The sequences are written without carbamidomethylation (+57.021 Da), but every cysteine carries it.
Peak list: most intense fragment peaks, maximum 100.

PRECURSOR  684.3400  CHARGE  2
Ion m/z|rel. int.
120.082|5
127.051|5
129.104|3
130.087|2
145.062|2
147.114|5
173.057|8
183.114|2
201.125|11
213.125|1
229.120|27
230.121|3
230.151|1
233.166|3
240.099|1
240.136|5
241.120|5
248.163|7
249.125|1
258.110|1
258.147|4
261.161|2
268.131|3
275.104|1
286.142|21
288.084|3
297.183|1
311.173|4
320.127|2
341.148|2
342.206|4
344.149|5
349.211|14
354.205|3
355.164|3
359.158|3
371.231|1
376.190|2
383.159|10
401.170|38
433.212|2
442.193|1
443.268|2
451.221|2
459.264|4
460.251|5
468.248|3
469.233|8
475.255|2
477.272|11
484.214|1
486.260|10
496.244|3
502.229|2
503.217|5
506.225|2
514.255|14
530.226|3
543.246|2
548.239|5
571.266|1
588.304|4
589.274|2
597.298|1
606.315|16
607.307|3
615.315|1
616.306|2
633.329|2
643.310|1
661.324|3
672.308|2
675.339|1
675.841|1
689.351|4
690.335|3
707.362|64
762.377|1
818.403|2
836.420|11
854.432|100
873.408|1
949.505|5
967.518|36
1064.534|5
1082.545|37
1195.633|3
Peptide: GDLDLFTEQTTK
P(correct): 0.99
Calculated monoisotopic mass: 1366.6616 Da
Mass error: +2.8 ppm
Source protein: Stromal membrane-associated protein 1 (SMAP1, Q8IYB5)
Location: 280-291
Organism: Homo sapiens
Measured neutral mass: 1366.665 Da
Residues the ladder does not order: G1-D2
Annotated peaks:
mz,ion
120.082,immonium F
129.104,y1-H2O
130.087,y1-NH3
145.062,a2
147.114,y1
173.057,b2
201.125,int(DL-CO)
229.120,int(DL)
230.151,y2-H2O
233.166,int(LF-CO)
240.099,int(EQ-H2O)
248.163,y2
249.125,int(FT)
258.110,int(EQ)
258.147,a3
261.161,int(LF)
268.131,b3-H2O
286.142,b3
341.148,int(TEQ-H2O)
342.206,int(LDL)
344.149,int(DLD)
349.211,y3
359.158,int(TEQ)
376.190,int(DLF)
383.159,b4-H2O
401.170,b4
459.264,y4-H2O
475.255,y8-H2O^2
477.272,y4
486.260,a5
496.244,b5-H2O
506.225,int(FTEQ)
514.255,b5
588.304,y5-H2O
606.315,y5
633.329,a6
643.310,b6-H2O
661.324,b6
675.339,prec-H2O^2
675.841,prec-H2O^2 isotope
689.351,y6-H2O
690.335,y6-NH3
707.362,y6
762.377,b7
836.420,y7-H2O
854.432,y7
873.408,b8-H2O
949.505,y8-H2O
967.518,y8
1064.534,y9-H2O
1082.545,y9
1195.633,y10

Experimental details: Taxon: Homo sapiens. Fragmentation mode: HCD.